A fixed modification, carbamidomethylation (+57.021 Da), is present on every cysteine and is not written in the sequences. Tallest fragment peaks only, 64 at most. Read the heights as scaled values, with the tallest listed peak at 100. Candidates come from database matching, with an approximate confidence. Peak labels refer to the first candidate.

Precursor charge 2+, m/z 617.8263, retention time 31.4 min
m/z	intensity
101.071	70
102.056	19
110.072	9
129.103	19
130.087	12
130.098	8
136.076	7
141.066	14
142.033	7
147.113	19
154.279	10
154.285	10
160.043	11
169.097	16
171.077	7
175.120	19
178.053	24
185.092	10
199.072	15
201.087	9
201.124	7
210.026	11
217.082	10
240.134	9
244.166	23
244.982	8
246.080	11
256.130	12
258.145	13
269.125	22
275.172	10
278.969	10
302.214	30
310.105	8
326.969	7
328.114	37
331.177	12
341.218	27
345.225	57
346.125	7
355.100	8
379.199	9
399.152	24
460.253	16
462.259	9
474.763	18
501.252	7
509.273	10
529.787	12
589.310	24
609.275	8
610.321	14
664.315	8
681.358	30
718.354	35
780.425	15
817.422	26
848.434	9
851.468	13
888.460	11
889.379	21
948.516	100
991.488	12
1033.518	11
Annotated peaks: y1 +K at 147.11; y2 +Q at 275.17; y4 +SF at 509.27; y5 +T at 610.32; y6 +A at 681.36; y7 +V at 780.43; y8 +A at 851.47; y9 +P at 948.52; y9++ at 474.76; y1-H2O at 129.10; y1-NH3 at 130.09; y2-NH3 at 258.15; y10-H2O++ at 529.79; b2-H2O at 141.07; b3-H2O at 269.13; imm. Q at 101.07
Peptide: ASQPAVATSFQK - very strong, 99%
Calculated monoisotopic mass: 1233.6354 Da
Mass error: +2.2 ppm
Bonds covered: 8 of 11
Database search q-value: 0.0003
Organism: Homo sapiens
Precursor neutral mass: 1233.638 Da
Residues the ladder does not order: A1-Q3, S9-F10
Probably mixed in: ESEAVEWQQK (2+, m/z 617.29): b2 at 217.08; b3 at 346.13; y4 at 589.31; y5 at 718.35; y6 at 817.42; y7 at 888.46

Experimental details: The sample was sourced from Homo sapiens. Recorded for this sample: strain: NB4; material: cells; extract: neutravidin pulldown of biotinylated proteins; method: BioID, label-free DDA, Q Exactive HF-X. Enzyme: trypsin. Fragmentation was carried out by HCD.